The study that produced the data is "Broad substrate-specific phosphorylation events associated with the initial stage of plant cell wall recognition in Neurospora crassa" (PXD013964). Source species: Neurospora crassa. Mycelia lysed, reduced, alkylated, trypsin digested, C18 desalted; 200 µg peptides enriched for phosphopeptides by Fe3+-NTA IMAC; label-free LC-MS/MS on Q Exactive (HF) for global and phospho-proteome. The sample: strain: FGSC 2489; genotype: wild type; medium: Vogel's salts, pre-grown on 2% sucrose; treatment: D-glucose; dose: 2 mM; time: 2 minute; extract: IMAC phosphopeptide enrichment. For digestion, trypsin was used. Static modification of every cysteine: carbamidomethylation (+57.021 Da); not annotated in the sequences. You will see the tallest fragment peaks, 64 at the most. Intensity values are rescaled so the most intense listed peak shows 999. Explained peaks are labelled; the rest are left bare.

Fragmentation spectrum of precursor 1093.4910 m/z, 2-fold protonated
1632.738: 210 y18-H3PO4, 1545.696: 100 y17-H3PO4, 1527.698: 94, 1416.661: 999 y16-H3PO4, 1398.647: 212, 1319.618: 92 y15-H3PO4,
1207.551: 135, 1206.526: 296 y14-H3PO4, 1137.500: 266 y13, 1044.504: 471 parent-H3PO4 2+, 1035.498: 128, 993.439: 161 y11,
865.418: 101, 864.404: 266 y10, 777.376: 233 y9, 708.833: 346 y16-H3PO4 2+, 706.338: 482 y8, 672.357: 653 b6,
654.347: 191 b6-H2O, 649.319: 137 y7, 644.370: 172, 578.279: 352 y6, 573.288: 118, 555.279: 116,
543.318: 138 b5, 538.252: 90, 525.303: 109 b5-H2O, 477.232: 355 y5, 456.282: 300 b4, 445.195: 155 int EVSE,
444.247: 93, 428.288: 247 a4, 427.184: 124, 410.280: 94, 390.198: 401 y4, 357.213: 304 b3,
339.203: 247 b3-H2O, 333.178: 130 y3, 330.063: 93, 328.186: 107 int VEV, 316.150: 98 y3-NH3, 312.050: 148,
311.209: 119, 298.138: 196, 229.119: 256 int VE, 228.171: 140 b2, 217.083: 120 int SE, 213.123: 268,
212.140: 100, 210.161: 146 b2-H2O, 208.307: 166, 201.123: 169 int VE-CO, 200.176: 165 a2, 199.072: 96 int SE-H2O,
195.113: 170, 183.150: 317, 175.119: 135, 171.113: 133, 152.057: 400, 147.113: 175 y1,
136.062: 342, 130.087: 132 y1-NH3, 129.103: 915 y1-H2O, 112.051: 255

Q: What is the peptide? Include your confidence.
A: KVEVSEPLS(ph)GSESAGATSGGEK [85%]; else KVEVSEPLSGS(ph)ESAGATSGGEK [5%]

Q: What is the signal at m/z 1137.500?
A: m/z 1137.500 is identified as y13, representing the last 13 residues (GSESAGATSGGEK), charge 1+.

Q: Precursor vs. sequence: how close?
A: With a calculated m/z of 1093.4967, the error comes to -5.2 ppm.